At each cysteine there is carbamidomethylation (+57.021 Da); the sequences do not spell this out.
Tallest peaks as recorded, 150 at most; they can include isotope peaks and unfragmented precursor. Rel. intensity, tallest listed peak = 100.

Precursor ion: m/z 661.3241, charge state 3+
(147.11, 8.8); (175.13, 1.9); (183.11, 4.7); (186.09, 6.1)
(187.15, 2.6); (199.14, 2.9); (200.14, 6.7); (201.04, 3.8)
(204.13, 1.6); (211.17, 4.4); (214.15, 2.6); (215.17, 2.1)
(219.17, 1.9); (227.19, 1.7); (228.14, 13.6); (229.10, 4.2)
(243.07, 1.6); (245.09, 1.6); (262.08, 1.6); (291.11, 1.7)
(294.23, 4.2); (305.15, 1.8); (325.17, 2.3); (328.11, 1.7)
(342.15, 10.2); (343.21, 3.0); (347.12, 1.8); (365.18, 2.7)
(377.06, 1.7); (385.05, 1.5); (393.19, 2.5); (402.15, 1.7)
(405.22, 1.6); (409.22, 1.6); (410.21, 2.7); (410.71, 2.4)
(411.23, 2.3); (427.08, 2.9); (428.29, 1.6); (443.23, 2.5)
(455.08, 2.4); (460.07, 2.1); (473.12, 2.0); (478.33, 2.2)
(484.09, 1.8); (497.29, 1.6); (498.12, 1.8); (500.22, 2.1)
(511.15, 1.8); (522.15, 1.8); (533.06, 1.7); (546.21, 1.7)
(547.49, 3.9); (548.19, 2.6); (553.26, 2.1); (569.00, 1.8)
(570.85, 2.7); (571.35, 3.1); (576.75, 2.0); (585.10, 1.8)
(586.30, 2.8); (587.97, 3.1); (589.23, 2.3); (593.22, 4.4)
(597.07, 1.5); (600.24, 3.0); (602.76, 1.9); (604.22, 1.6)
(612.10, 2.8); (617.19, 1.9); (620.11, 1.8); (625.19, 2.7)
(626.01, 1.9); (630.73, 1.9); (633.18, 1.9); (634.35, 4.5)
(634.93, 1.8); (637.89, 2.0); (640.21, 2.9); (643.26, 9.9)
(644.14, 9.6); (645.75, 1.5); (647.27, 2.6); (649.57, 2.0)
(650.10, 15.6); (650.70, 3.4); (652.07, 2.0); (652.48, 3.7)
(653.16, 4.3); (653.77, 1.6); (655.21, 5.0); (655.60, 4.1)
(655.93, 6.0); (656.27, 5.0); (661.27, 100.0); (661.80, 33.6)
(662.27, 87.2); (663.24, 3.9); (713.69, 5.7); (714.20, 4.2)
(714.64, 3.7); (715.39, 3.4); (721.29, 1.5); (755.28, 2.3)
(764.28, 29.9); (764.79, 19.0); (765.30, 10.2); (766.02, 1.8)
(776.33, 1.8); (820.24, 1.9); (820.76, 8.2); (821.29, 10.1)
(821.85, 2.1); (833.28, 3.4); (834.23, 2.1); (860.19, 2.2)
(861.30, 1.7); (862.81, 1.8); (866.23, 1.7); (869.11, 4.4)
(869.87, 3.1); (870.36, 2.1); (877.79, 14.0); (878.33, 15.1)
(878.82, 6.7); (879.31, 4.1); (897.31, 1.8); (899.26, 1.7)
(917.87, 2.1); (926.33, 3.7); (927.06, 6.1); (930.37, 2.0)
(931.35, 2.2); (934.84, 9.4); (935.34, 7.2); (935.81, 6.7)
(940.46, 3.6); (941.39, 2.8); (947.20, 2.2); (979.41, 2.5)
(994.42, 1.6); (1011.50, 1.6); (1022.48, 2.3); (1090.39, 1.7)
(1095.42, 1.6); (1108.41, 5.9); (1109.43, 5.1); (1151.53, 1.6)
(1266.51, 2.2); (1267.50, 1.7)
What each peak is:
147.11  y1
294.23  y2
365.18  y3
183.11  y3²⁺
478.33  y4
593.22  y5
721.29  y6
1022.48  y9
1151.53  y10
1266.51  y11
713.69  y12²⁺
764.28  y13²⁺
821.29  y14²⁺
878.33  y15²⁺
934.84  y16²⁺
228.14  b2
342.15  b3
455.08  b4
211.17  b2-NH3
200.14  a2
655.60  parent-H2O³⁺
1267.50  y11 13C
Candidate peptides:
1. LNNLTCDESDVKDLAFK	confident
Modifications: only the fixed ones; Calculated mass: 1980.9463 Da; Error: +2.1 ppm; Share of listed intensity explained: 19%; Protein: Elongator complex protein 4 (Elp4, Q9ER73); Protein's organism: Mus musculus; Residues the ladder does not order: S9-V11

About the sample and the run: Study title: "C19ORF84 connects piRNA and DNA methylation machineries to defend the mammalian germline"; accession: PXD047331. Sample source (organism): Mus musculus. Protease used: trypsin. The peptide ions were fragmented by HCD; the mass spectrometer was Orbitrap Fusion Lumos. Fragment tolerance: 0.5 m/z.